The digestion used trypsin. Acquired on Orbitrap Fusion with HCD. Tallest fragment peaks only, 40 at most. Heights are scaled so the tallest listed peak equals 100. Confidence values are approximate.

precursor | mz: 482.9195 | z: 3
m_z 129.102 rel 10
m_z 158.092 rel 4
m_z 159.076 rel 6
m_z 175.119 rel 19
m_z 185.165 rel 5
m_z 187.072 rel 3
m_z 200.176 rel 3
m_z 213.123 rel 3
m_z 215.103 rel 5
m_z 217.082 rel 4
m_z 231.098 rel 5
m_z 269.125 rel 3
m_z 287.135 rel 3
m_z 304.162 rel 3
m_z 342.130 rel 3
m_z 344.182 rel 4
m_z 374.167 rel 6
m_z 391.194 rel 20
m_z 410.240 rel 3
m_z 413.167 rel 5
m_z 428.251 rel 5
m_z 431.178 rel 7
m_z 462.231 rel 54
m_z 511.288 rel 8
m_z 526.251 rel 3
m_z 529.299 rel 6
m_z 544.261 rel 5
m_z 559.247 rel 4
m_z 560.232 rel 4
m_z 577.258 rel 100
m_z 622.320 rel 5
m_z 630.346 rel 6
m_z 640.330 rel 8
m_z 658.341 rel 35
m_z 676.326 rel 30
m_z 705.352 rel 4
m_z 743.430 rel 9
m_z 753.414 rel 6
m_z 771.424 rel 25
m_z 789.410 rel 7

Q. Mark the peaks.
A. y1-NH3 = 158.09, int AS = 159.08, y1 = 175.12, int DA = 187.07, a2 = 200.18, int VD = 215.10, int SE = 217.08, int ET = 231.10, y2-NH3 = 287.14, y2 = 304.16, int TEL = 344.18, y3-NH3 = 374.17, y3 = 391.19, b4-H2O = 410.24, b4 = 428.25, int AETE = 431.18, y4 = 462.23, b5-H2O = 511.29, b5 = 529.30, y5-H2O = 559.25, y5-NH3 = 560.23, y5 = 577.26, a6 = 630.35, b6-H2O = 640.33, b6 = 658.34, y6 = 676.33, a7 = 743.43, b7-H2O = 753.41, b7 = 771.42, y7 = 789.41

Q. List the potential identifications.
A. KVAETELVDASER
Estimated probability: 99%
Alternatives: -

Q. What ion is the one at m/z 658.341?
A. The peak at m/z 658.341 is b6: the first 6 residues (KVAETE), charge 1+.

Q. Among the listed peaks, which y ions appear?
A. y1, y2, y3, y4, y5, y6 and y7.

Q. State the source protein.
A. LOW QUALITY PROTEIN: myosin heavy chain, fast skeletal muscle (LOC106569812, A0ABM3CV64, Salmo salar), residues 1710 to 1722; it is shared, with other genes numbering 32.

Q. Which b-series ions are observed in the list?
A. b4, b5, b6 and b7.